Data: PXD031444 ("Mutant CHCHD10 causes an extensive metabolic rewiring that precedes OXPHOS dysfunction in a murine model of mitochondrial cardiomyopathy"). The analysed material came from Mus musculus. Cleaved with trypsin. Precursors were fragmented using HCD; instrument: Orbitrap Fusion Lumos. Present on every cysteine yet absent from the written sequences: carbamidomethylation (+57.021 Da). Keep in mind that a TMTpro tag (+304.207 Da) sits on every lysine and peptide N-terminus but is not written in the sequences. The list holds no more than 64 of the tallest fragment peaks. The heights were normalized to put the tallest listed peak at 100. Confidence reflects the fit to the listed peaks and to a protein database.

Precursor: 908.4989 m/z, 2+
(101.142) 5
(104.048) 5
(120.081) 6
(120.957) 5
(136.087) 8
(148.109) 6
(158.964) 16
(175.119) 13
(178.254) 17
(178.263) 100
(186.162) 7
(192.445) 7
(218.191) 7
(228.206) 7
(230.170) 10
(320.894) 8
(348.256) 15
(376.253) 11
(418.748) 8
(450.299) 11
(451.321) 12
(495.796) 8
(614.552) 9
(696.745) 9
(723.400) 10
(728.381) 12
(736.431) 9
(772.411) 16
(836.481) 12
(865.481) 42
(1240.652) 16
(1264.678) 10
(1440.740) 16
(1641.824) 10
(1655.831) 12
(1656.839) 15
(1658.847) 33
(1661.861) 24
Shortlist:
#1 AAEFLDEALLTYR 0.99
Mass error: +5.1 ppm
Intensity explained: 29%
Cleavages seen: 8 of 12
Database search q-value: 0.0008
Organism: Mus musculus
Fragment assignments: 120.081 (F immonium) | 175.119 (y1) | 348.256 (a1) | 376.253 (b1) | 723.400 (b4) | 736.431 (y6) | 836.481 (b5) | 865.481 (y7) | 1240.652 (y10) | 1264.678 (b9) | 1440.740 (y12)